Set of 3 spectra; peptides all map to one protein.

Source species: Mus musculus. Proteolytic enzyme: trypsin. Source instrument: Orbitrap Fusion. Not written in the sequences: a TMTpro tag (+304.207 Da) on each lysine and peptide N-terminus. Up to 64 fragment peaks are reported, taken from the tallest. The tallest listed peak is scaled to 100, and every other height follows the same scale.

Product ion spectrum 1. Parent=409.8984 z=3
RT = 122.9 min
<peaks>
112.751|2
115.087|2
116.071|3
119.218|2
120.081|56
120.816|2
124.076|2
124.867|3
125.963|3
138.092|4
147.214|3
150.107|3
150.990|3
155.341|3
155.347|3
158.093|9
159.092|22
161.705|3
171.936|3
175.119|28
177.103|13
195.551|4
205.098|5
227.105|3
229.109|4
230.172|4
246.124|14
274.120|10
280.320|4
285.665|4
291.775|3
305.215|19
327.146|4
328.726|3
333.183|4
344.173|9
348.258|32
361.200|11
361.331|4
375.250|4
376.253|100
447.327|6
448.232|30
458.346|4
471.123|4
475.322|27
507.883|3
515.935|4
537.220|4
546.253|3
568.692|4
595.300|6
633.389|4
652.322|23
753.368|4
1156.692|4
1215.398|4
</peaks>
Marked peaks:
175.119,y1 +R
361.200,y2 +W
448.232,y3 +S
595.300,y4 +F
652.322,y5 +G
753.368,y6 +T
376.253,b1 +A
475.322,b2 +V
633.389,b4 +TG
158.093,y1-17
344.173,y2-17
348.258,a1
447.327,a2
177.103,int GF-28
205.098,int GF
246.124,int SW-28
274.120,int SW
120.081,immonium F
159.092,immonium W
305.215,tag ion
Rank 1: AVTGFSWR
Certainty: very high

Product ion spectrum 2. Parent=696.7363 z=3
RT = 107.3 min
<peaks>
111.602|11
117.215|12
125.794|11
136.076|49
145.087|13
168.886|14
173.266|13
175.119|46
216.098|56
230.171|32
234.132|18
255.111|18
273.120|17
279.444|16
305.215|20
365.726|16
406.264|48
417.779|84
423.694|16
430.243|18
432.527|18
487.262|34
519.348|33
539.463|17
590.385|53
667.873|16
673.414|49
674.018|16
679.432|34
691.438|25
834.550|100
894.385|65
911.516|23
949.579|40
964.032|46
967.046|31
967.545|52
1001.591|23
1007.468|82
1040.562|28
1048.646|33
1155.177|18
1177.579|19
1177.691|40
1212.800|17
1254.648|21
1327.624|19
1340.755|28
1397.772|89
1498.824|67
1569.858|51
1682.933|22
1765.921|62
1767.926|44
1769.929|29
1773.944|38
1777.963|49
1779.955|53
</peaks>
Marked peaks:
175.119,y1 +R
834.550,y5
417.779,y5^2
949.579,y6 +D
1048.646,y7 +V
1177.691,y8 +E
1340.755,y9 +Y
1397.772,y10 +G
1498.824,y11 +T
1569.858,y12 +A
1682.933,y13 +L
406.264,b1 +T
519.348,b2 +L
590.385,b3 +A
691.438,b4 +T
911.516,b6 +GY
1040.562,b7 +E
1254.648,b9 +VD
136.076,immonium Y
305.215,tag ion
Rank 1: TLATGYEVDGGKLR
Certainty: very high

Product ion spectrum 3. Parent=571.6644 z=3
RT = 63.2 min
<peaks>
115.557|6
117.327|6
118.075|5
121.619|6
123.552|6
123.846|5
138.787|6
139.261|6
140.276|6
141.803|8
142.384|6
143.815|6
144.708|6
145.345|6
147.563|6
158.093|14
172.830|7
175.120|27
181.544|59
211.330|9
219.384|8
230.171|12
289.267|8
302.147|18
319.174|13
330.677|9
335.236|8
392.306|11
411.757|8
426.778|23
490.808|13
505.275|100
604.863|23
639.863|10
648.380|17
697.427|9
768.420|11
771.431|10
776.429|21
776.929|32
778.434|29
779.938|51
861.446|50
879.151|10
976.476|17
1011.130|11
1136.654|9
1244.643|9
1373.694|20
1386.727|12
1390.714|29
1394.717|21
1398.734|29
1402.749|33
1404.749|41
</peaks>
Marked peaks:
175.120,y1 +R
319.174,y3 +SG
505.275,y5 +SV
861.446,y8 +QLD
976.476,y9 +D
426.778,b2^2 +KD
490.808,b3^2 +Q
604.863,b5^2 +LD
648.380,b6^2 +S
158.093,y1-17
302.147,y3-17
639.863,b6-17^2
Rank 1: KDQLDSVSGR
Certainty: very high

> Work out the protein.
DmX-like protein 2 (Dmxl2, Q8BPN8).